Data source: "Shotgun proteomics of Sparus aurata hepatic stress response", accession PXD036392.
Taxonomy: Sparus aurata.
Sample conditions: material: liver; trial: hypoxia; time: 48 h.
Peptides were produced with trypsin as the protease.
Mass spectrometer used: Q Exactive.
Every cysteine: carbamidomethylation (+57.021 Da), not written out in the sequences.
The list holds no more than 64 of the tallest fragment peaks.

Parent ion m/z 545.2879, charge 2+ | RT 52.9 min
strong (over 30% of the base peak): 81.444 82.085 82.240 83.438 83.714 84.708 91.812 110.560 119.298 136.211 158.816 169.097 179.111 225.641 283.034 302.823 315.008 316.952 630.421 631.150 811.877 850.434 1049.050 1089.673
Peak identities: {"850.434": "y8", "169.097": "b2"}
Suggested sequence: APAGFDSVVAR
Confidence: weak
Precursor neutral mass: 1088.561 Da